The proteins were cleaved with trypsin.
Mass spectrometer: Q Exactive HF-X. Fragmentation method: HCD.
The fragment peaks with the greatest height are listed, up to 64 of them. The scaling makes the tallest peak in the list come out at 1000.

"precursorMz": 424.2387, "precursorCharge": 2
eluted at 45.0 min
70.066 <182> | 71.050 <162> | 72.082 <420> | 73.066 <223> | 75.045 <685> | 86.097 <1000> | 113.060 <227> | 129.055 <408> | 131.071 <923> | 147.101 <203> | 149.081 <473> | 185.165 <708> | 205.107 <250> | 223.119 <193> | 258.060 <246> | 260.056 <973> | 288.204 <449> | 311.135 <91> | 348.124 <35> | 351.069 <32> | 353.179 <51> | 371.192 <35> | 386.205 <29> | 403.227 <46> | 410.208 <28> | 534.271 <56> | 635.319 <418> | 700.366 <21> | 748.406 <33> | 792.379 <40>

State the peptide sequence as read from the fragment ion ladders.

Since the precursor at m/z 424.2387 has charge 2+, its neutral mass is 846.463 Da.

In the y series, reading runs from the C-terminus and begins at water plus a proton (19.018):
y2 288.204: +269.186 = a gap that may be L/I + R (this step gives no order)
y3 403.227: +115.023 = D
y4 534.271: +131.044 = M
y5 635.319: +101.048 = T
y6 748.406: +113.087 = L/I
Difference between MH+ and the last y ion: 99.06 = V

From these steps alone: VLTMD[269.186]. Mass does not tell L from I, so L stands for either.

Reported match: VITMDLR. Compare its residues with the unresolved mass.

269.186 = LR (calculated 269.185)
The peptide's calculated mass is 846.463 Da.

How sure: 99%
Peak annotations: 288.204 (y2), 403.227 (y3), 534.271 (y4), 635.319 (y5), 748.406 (y6), 386.205 (y3-NH3), 185.165 (a2), 348.124 (internal TMD), 72.082 (imm(V)), 86.097 (imm(L/I))